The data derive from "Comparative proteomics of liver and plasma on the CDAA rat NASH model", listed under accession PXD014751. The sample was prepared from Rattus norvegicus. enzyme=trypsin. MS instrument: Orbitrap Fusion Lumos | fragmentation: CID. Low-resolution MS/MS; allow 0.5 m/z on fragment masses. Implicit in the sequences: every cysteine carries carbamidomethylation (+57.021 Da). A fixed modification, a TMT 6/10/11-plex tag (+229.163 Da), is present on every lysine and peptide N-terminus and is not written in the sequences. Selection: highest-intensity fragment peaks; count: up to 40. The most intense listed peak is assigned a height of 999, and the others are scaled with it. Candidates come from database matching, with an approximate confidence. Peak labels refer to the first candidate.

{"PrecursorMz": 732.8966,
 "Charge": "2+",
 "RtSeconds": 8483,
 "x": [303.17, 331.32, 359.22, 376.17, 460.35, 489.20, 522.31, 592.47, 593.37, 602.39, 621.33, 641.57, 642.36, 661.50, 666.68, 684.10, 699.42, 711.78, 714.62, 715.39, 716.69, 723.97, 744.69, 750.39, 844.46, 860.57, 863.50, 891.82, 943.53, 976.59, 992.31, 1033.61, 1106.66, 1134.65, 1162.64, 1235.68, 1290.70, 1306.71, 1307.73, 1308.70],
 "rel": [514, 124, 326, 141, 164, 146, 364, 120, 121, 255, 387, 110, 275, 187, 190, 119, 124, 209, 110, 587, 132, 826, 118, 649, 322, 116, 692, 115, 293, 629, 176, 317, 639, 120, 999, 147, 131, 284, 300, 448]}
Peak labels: y(2)+ (303.17), y(4)+ (489.20), y(5)+ (602.39), y(6)+ (715.39), y(7)+ (844.46), y(8)+ (943.53), y(9)+ (1106.66), b(1)+ (359.22), b(2)+ (522.31), b(3)+ (621.33), b(4)+ (750.39), b(5)+ (863.50), b(6)+ (976.59), b(7)+ (1033.61), b(8)+ (1162.64), b(9)+ (1290.70), a(1)+ (331.32), a(3)+ (593.37), a(8)+ (1134.65), precursor-H2O++ (723.97)
Match: EYVEILGEQR, probability 0.99
Molecular formula: C62[13C]4H106N15[15N]O21; Monoisotopic mass: 1463.7823 Da; Error: -2.5 ppm; Share of listed intensity explained: 70%; Backbone bonds with an ion: 9 of 9; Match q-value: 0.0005